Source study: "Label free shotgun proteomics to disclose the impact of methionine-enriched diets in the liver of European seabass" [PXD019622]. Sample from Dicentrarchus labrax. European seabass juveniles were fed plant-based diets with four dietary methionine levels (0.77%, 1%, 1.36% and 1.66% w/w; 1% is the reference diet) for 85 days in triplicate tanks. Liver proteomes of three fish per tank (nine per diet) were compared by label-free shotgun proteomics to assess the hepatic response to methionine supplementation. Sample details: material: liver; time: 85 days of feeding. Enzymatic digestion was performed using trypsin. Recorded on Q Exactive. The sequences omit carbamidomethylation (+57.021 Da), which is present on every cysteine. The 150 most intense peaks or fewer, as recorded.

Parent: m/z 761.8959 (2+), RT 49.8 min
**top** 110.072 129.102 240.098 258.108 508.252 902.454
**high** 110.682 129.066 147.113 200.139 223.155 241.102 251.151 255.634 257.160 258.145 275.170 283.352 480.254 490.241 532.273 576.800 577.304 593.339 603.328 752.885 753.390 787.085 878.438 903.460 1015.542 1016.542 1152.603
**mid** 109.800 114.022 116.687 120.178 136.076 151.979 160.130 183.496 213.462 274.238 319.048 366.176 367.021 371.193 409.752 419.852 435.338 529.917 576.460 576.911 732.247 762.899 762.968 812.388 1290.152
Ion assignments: 147.113: y1 +K | 275.170: y2 +Q | 532.273: y4 +EQ | 902.454: y8 | 1015.542: y9 +I | 1152.603: y10 +H | 576.800: y10(2+) | 258.108: b2 +EQ | 371.193: b3 +I | 508.252: b4 +H | 878.438: b8 | 129.102: y1-18 | 257.160: y2-18 | 258.145: y2-17 | 240.098: b2-18 | 490.241: b4-18 | 603.328: b5-18 | 480.254: a4 | 752.885: p-18(2+) | 753.390: p-17(2+) | 223.155: internal IH-28 | 251.151: internal IH | 366.176: internal HID | 110.072: H immonium | 577.304: y10(2+) isotope | 903.460: y8 isotope | 1016.542: y9 isotope
Rank 1: EQIHIDAALEQQK
Probability correct: 99%
Mods: none
Chemical formula: C65H107N19O23
Monoisotopic mass: 1521.7787 Da
Mass error: -1.0 ppm
Share of listed intensity explained: 64%
Backbone bonds with an ion: 8 of 12
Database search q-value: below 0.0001
From protein: MICOS complex subunit MIC60 (immt, A0A8C4DWH4)
Species: Dicentrarchus labrax
Precursor neutral mass: 1521.777 Da
Order not shown by the fragments: E1-Q2, D6-A8, E10-Q11